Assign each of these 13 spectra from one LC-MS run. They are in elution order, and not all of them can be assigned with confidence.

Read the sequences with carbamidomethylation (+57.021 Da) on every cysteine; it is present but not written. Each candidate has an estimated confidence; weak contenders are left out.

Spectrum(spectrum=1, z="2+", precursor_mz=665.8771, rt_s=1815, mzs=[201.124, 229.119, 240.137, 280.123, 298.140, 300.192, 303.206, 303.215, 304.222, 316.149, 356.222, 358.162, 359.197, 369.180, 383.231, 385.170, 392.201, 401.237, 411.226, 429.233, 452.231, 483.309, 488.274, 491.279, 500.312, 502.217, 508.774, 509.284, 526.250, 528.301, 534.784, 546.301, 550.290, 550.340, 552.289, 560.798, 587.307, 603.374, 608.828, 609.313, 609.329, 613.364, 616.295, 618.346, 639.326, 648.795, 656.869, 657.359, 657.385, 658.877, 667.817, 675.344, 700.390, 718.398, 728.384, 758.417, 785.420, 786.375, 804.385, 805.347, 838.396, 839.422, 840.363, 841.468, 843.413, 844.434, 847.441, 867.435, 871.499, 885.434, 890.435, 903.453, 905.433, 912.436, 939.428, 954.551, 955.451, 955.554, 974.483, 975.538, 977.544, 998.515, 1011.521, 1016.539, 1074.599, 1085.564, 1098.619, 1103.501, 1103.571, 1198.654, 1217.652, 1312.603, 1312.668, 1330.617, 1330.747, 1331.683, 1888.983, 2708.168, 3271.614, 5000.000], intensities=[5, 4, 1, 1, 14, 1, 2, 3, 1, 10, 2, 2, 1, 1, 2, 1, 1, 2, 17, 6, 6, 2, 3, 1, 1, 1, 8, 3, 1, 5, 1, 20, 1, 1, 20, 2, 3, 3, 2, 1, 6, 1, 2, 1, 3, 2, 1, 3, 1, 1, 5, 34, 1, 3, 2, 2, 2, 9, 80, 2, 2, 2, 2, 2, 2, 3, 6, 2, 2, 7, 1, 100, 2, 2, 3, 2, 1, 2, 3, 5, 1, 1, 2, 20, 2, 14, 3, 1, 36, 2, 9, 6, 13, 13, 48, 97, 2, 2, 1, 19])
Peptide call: IIEKEDIIETK
ID confidence: 90%
Lower-ranked matches: none
Modified residues: none; Chemical formula: C59H103N13O21
Matched peaks: precursor at 1330.75; y10 at 1217.65; y7 at 847.44; y10^2 at 609.33; y8 at 975.54; precursor-NH3^2 at 657.36; y8^2 at 488.27; y6 at 718.40; y5 at 603.37; b7 at 841.47; b3 at 356.22; b6 at 728.38; b8 13C at 955.55; b8 at 954.55; precursor-H2O^2 at 656.87; b5 at 613.36; y6-H2O at 700.39; y3-H2O at 359.20

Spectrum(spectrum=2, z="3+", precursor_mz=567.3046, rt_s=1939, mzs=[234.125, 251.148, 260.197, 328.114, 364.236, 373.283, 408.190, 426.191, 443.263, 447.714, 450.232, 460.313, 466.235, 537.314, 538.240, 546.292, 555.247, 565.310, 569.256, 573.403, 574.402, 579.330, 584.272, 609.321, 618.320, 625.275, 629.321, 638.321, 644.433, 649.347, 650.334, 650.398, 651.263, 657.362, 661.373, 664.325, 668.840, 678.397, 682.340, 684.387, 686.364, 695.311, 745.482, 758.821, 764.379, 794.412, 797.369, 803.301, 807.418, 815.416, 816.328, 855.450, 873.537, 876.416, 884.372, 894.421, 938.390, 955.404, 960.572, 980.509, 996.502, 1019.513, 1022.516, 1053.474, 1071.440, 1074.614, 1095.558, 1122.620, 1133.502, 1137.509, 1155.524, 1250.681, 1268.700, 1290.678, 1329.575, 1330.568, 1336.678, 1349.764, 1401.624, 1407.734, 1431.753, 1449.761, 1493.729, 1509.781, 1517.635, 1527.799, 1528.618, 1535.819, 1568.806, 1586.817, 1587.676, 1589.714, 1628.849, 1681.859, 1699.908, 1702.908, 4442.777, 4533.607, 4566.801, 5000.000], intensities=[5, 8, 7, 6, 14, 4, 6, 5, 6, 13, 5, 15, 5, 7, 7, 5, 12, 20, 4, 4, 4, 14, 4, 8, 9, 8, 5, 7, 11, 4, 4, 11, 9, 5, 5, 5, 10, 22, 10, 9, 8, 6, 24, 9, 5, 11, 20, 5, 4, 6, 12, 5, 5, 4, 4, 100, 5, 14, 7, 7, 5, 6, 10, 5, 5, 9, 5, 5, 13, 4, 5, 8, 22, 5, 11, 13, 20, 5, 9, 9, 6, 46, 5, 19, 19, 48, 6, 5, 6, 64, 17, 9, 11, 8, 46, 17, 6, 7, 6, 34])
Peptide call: ATCVGHNSQTAISILK
ID confidence: 90%
Lower-ranked matches: none
Modified residues: only the fixed ones; Chemical formula: C71H122N22O24S
Matched peaks: y14 at 1527.80; y7 at 745.48; y12 at 1268.70; y14-H2O at 1509.78; y4 at 460.31; b9 at 955.40; y7-H2O^2 at 364.24; b11-H2O^2 at 555.25; y15 at 1628.85; y6 at 644.43; y13^2 at 684.39; y10 at 1074.61; y12-H2O at 1250.68; y2 at 260.20; y9 at 960.57; y13-H2O at 1349.76; y8 at 873.54; b9-NH3 at 938.39; y3 at 373.28; y5 at 573.40

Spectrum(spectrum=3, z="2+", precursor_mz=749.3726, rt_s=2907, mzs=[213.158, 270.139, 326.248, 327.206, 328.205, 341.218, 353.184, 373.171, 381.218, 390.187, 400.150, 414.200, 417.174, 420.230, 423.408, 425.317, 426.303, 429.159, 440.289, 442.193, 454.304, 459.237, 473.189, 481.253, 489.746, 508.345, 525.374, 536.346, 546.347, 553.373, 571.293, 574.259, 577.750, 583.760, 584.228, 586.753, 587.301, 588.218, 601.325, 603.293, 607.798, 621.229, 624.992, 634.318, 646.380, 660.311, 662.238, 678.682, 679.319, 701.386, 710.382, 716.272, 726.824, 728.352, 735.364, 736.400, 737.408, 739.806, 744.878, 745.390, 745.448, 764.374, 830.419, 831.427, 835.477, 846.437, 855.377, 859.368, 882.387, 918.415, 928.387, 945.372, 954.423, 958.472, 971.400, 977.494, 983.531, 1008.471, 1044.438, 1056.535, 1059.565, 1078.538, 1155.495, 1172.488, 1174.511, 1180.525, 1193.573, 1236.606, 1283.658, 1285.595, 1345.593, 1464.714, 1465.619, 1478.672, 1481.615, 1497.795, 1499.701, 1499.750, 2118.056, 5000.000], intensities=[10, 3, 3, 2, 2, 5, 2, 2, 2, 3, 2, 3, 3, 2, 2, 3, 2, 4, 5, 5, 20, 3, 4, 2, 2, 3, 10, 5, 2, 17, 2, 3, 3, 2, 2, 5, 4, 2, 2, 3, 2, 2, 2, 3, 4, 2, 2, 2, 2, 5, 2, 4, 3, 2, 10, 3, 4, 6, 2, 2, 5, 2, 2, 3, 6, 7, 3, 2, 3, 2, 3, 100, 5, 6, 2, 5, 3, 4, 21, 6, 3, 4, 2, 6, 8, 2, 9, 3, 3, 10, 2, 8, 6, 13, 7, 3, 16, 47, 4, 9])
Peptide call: VIIQVPDCDGPER
ID confidence: 90%
Lower-ranked matches: none
Modified residues: only the fixed ones; Chemical formula: C63H104N18O22S
Matched peaks: y8 at 945.37; y9 at 1044.44; b4 at 454.30; b5 at 553.37; y11 at 1285.60; a5 at 525.37; b2 at 213.16; y10 at 1172.49; b5-NH3 at 536.35; int. IQV at 341.22; y10^2 at 586.75; y8^2 at 473.19; y6-NH3 at 716.27; y10-H2O^2 at 577.75; b3 at 326.25; y10-NH3 at 1155.50

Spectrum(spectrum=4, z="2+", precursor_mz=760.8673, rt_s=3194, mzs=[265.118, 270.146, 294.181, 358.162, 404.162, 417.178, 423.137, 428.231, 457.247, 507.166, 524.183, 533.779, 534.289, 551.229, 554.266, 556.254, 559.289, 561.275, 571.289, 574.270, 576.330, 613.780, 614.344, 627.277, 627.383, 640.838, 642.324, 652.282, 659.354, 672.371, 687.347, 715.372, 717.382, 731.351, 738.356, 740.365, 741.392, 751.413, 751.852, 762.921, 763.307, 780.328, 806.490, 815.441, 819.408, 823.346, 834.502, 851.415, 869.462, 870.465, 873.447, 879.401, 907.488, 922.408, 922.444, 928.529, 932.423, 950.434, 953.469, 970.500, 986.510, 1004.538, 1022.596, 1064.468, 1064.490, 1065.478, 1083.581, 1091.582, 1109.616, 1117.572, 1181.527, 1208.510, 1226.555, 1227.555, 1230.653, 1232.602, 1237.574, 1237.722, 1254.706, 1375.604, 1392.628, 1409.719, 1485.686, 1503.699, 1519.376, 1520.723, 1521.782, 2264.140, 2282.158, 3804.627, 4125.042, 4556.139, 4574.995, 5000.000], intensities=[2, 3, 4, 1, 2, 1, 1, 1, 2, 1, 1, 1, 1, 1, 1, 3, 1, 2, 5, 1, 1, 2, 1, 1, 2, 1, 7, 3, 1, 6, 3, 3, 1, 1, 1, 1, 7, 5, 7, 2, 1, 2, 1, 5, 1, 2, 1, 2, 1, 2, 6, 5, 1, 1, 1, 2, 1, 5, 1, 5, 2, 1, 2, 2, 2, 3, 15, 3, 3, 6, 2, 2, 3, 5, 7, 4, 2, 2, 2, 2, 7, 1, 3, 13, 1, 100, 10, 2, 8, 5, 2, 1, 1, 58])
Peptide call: KCDFTQVANYFK
ID confidence: 99%
Lower-ranked matches: none
Modified residues: only the fixed ones; Chemical formula: C69H101N17O20S
Matched peaks: precursor at 1520.72; y11 at 1392.63; precursor-H2O^2 at 751.85; y6 at 741.39; y5 at 642.32; y9 at 1117.57; b7 at 879.40; b8 at 950.43; b10 at 1227.56; y4 at 571.29; y8 at 970.50; y10 at 1232.60; y2 at 294.18; b5 at 652.28; b9 at 1064.49; y3 at 457.25; b3 at 404.16; a7 at 851.42; b6 at 780.33; y11-NH3 at 1375.60; y7 13C at 870.47; b6-NH3 at 763.31; y7 at 869.46; b8-H2O at 932.42; y8-NH3 at 953.47; int. CDFT at 524.18; y4-NH3 at 554.27; int. CDF at 423.14; b4 at 551.23; y9^2 at 559.29; a8 at 922.44

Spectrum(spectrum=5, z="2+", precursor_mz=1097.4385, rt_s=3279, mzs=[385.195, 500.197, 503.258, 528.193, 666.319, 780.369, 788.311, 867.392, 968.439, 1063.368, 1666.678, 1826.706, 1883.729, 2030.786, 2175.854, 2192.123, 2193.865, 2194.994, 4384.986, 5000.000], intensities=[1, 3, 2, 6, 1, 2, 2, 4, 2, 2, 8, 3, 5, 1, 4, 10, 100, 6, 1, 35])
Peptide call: YFGCPYCDYTSNYGGDVR
ID confidence: 99%
Lower-ranked matches: none
Modified residues: only the fixed ones; Chemical formula: C96H128N24O32S2
Matched peaks: precursor at 2193.87; y14 at 1666.68; b4 at 528.19; y16 at 1883.73; y8 at 867.39; a4 at 500.20; y15 at 1826.71; b6 at 788.31; y5 at 503.26; y7 at 780.37; b8 at 1063.37; y9 at 968.44; y17 at 2030.79; y6 at 666.32

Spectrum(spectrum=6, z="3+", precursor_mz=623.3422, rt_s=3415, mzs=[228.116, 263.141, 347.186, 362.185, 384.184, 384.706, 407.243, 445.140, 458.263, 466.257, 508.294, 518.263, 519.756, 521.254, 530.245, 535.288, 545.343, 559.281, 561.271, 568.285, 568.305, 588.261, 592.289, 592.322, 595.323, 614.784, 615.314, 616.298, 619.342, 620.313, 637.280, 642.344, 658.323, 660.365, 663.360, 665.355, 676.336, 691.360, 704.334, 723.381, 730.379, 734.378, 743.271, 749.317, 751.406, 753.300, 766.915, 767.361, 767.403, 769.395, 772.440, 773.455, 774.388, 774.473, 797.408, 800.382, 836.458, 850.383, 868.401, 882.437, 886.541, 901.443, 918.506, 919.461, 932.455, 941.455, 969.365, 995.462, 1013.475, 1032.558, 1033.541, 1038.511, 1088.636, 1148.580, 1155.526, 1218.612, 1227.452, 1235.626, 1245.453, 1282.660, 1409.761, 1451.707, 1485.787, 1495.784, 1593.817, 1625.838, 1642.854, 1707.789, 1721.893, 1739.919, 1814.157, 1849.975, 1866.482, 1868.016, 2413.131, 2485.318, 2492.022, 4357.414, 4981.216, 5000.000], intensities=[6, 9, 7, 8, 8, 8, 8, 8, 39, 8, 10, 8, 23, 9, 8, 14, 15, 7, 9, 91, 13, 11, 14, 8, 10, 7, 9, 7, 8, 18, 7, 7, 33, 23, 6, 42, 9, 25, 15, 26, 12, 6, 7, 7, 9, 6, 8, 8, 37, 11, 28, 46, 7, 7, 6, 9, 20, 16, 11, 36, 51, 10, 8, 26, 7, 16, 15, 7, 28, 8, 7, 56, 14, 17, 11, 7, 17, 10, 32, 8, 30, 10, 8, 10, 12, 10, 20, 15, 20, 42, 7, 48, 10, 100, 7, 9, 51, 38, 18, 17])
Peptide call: KPFLFDGNLLHQPVDK
ID confidence: 99%
Lower-ranked matches: none
Modified residues: none; Chemical formula: C88H134N22O23
Matched peaks: y15 at 1739.92; y4 at 458.26; y6 at 723.38; b8 at 919.46; b15 at 1721.89; y7 at 836.46; y14 at 1642.85; y5-H2O at 568.31; b6-H2O at 730.38; y13 at 1495.78; y11 at 1235.63; b8-H2O at 901.44; y14-NH3 at 1625.84; b9 at 1032.56; y11-NH3 at 1218.61

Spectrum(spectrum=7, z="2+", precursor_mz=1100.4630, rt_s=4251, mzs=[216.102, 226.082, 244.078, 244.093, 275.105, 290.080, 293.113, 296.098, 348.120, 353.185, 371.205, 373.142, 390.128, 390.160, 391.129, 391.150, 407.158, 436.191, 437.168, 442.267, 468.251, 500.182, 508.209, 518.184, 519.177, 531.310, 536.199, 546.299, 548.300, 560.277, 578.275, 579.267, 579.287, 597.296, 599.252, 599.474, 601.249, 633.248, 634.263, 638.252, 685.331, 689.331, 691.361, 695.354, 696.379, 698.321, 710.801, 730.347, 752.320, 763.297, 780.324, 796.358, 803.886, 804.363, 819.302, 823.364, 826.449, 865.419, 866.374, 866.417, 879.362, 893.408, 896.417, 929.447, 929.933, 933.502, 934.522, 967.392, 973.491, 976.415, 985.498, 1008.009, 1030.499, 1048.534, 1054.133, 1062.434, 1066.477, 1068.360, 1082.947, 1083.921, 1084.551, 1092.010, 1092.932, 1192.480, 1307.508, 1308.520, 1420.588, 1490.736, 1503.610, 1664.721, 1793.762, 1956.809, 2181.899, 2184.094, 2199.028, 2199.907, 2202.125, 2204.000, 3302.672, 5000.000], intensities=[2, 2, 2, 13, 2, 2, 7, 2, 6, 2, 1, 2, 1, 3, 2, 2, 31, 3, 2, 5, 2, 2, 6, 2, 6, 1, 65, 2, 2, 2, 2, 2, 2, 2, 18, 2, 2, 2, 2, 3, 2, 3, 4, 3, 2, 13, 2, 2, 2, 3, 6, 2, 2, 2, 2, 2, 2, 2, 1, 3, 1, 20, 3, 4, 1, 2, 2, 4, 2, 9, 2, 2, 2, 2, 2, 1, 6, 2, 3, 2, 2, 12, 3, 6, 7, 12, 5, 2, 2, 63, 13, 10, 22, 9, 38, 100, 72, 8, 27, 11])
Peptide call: NEYEPFIDTDYDVYCEK
ID confidence: 99%
Lower-ranked matches: none
Modified residues: only the fixed ones; Chemical formula: C98H134N20O36S
Matched peaks: precursor at 2199.91; b4 at 536.20; y13 at 1664.72; b3 at 407.16; b7 at 893.41; y4 at 599.25; y14 at 1793.76; y5 at 698.32; b2 at 244.09; y10 13C at 1308.52; y15 at 1956.81; y7 at 976.42; y10 at 1307.51; b4-NH3 at 519.18; y9 at 1192.48; b6 at 780.32; y11 at 1420.59; y3 at 436.19; b6-NH3 at 763.30; b2-H2O at 226.08; b4-H2O at 518.18; a2 at 216.10; y11^2 at 710.80; b5 at 633.25; b3-NH3 at 390.13

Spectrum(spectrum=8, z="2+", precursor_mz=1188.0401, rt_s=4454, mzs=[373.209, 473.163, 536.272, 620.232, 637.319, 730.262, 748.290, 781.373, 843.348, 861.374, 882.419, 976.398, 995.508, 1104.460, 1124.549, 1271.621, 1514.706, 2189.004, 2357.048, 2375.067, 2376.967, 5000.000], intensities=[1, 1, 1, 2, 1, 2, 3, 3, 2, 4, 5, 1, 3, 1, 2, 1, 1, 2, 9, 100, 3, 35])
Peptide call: ADANDFQIDQFEVTGSTYEPK
ID confidence: 90%
Lower-ranked matches: none
Modified residues: none; Chemical formula: C104H151N25O39
Matched peaks: precursor at 2375.07; y8 at 882.42; y7 at 781.37; y19 at 2189.00; y5 at 637.32; y3 at 373.21; y4 at 536.27

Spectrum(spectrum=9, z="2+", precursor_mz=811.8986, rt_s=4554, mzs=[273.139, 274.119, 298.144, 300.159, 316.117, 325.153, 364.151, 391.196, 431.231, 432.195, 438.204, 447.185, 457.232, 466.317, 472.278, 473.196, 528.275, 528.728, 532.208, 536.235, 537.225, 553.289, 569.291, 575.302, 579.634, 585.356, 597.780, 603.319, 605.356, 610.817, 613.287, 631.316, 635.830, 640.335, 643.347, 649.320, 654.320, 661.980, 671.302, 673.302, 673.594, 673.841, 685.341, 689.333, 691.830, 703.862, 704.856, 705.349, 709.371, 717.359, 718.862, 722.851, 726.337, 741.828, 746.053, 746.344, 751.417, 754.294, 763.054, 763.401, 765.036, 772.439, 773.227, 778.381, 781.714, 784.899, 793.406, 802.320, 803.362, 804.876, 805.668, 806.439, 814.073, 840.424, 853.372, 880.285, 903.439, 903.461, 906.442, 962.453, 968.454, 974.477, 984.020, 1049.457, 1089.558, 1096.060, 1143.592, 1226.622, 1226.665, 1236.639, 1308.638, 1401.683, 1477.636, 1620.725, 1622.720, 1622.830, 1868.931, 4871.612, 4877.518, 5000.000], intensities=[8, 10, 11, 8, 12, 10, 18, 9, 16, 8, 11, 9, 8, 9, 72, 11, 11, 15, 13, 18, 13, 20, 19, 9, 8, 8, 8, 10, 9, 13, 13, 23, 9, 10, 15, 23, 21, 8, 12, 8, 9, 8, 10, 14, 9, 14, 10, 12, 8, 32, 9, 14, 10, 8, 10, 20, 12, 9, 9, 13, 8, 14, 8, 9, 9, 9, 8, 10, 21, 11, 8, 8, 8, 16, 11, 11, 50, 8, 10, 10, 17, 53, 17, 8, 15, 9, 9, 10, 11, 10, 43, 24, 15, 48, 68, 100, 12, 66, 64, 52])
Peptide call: TSEFALAWNMPEVK
ID confidence: 90%
Lower-ranked matches: none
Modified residues: none; Chemical formula: C74H111N17O22S
Matched peaks: y4 at 472.28; y8 at 974.48; y7 at 903.44; y6 at 717.36; b6 at 649.32; b6-H2O at 631.32; b5 at 536.24; b8 at 906.44; y5 at 603.32; b4-H2O at 447.19

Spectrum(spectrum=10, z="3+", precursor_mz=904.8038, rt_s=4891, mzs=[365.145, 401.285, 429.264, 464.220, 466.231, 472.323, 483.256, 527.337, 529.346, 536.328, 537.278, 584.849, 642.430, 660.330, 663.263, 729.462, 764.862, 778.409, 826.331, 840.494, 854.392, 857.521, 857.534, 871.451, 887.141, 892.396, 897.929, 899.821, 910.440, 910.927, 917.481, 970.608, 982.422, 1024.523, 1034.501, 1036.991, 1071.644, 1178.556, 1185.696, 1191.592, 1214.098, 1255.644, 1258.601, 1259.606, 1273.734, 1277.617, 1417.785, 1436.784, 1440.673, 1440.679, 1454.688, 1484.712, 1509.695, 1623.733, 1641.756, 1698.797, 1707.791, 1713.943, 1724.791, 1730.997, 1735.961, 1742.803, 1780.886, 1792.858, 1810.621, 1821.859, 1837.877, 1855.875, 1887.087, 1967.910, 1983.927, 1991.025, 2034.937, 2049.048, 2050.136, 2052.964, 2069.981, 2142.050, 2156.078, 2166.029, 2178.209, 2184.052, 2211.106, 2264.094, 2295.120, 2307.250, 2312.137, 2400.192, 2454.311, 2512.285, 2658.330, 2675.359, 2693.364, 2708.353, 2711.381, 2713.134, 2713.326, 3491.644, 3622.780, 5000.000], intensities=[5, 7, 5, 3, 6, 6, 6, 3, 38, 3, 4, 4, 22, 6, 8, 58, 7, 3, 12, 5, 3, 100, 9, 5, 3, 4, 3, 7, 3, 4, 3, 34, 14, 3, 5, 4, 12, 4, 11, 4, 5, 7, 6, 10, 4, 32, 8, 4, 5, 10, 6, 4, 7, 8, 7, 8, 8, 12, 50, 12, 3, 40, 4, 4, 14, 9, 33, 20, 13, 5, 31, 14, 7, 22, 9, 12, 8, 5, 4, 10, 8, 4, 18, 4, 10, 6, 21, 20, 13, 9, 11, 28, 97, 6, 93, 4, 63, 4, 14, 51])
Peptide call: EEFEQYRPVVYSNTIQSLGAIIR
ID confidence: 99%
Lower-ranked matches: none
Modified residues: none; Chemical formula: C122H190N32O38
Matched peaks: y8 at 857.52; y7 at 729.46; b14-H2O at 1724.79; b14 at 1742.80; y5 at 529.35; y9 at 970.61; b15-H2O at 1837.88; b10 at 1277.62; b16 at 1983.93; y6 at 642.43; b20 at 2312.14; b15 at 1855.88; b7 at 982.42; y21 at 2454.31; y17 at 1887.09; b17-H2O at 2052.96; b6 at 826.33; y16-NH3 at 1713.94; y16 at 1731.00; y10 at 1071.64; y11 at 1185.70; b18-H2O at 2166.03; b10-H2O at 1259.61; b11 at 1440.68; b20-NH3 at 2295.12; y18 at 2050.14; b5 at 663.26; y13-H2O at 1417.79; y19 at 2178.21; b13-H2O at 1623.73; y3 at 401.29; b13 at 1641.76; b12-H2O at 1509.70; y20 at 2307.25; y4 at 472.32; int. YSN at 365.15; y8-NH3 at 840.49; y8^2 at 429.26; b9 at 1178.56; a18 at 2156.08; b18 at 2184.05; y10^2 at 536.33

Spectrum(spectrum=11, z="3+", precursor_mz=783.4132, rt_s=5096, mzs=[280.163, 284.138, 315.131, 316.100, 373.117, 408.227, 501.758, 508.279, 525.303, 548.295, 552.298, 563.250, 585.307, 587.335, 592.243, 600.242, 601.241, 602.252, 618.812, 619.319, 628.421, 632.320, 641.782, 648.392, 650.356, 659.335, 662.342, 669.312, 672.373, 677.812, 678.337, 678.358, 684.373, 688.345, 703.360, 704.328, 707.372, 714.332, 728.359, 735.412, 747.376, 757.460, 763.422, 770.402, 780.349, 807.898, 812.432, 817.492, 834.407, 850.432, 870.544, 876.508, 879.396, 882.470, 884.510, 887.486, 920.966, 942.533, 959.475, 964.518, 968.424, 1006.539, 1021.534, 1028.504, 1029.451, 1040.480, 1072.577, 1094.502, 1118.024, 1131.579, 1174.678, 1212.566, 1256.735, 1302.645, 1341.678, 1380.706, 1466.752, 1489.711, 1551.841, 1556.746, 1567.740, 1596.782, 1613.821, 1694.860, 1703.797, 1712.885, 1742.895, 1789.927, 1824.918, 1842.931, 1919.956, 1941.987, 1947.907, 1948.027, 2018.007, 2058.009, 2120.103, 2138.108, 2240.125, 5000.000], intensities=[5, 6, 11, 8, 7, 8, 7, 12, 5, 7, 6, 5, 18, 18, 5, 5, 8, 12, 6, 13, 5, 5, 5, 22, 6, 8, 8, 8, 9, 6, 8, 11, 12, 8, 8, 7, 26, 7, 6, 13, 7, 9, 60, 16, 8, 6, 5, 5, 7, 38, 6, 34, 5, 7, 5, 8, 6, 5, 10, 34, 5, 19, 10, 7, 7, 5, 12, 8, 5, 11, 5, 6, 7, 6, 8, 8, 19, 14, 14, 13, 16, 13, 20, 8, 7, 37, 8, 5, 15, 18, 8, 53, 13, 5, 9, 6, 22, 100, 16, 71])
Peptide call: [-17.0265]-QVPVTQVFSKDEMIDTISVTK
ID confidence: 99%
Lower-ranked matches: none
Modified residues: cyclisation to pyroglutamate on the N-terminus; Chemical formula: C104H170N24O35S
Matched peaks: y19 at 2138.11; y7 at 763.42; y17 at 1941.99; y15 at 1712.89; y8 at 876.51; y19-H2O at 2120.10; y6 at 648.39; y14 at 1613.82; y13 at 1466.75; b7 at 735.41; b6-NH3 at 619.32; y14-NH3 at 1596.78; b5 at 508.28; int. PVTQVF at 672.37; b12-H2O^2 at 662.34; b12 at 1341.68; y15-H2O at 1694.86; b8 at 882.47; y16^2 at 920.97; b13-NH3^2 at 728.36; a3 at 280.16; int. PVTQV at 525.30

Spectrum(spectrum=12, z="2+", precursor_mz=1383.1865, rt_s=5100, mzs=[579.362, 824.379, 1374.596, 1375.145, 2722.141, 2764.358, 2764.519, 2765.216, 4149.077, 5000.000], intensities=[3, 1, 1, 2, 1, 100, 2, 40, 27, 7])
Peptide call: LTAHEIIDQMAYGGGWDAGVTPPIPR
ID confidence: 60%
Lower-ranked matches: none
Matched peaks: y5 at 579.36

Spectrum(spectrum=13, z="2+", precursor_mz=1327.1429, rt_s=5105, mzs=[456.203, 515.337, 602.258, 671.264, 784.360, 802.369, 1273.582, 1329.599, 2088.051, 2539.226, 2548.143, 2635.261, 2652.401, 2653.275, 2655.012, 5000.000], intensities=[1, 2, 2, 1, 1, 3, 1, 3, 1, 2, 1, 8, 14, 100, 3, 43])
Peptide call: NPENFSINLYTGASTGDELDGVLAR
ID confidence: 60%
Lower-ranked matches: none
Matched peaks: precursor at 2653.28; b7 at 802.37; b5 at 602.26; y5 at 515.34; y24 at 2539.23; b7-H2O at 784.36

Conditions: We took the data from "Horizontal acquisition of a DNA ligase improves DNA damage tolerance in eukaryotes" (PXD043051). The material is from Adineta vaga. Conditions of this sample: material: whole animal soluble protein extract. Digestion protease: trypsin. Spectra were acquired on timsTOF Pro.